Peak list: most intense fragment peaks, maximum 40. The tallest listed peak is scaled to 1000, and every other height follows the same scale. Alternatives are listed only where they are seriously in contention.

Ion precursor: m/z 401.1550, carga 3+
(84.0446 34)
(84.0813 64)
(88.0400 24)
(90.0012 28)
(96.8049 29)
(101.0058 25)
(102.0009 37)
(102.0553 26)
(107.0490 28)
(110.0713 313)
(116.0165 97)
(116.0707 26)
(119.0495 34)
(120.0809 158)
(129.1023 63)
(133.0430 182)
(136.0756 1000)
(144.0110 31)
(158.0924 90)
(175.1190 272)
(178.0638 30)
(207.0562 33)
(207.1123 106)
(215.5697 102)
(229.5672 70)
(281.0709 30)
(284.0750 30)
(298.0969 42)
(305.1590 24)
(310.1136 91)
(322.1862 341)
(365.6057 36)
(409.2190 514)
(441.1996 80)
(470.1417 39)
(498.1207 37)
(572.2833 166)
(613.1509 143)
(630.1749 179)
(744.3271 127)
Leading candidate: C[Carbamidomethyl]C[Carbamidomethyl]HGDYSFR
Posterior probability: 0.99
Molecular formula: C49H68N16O16S2 | Precursor mass error: -0.7 ppm | Matched intensity: 78% | Bonds covered: 6 of 8 | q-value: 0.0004 | Taxon: Homo sapiens | Neutral mass: 1200.443 Da
Interpreted peaks:
* 136.0756 = immonium Y
* 409.2190 = y3
* 322.1862 = y2
* 110.0713 = immonium H
* 175.1190 = y1
* 133.0430 = a1
* 630.1749 = b5
* 572.2833 = y4
* 120.0809 = immonium F
* 744.3271 = y6
* 310.1136 = int(HGD)
* 158.0924 = y1-17
* 441.1996 = y7^2+
* 229.5672 = b3^2+
* 298.0969 = int(C[Carbamidomethyl]H)
* 470.1417 = int(C[Carbamidomethyl]HGD)
* 305.1590 = y2-17
* 88.0400 = immonium D

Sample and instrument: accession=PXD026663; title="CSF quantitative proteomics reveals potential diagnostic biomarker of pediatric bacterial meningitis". Biological source: Homo sapiens. Conditions of this sample: material: cerebrospinal fluid. Proteins were digested with trypsin. Instrument of acquisition: Q Exactive. Where isotope peaks gave a fragment's charge, it was converted to its singly charged m/z.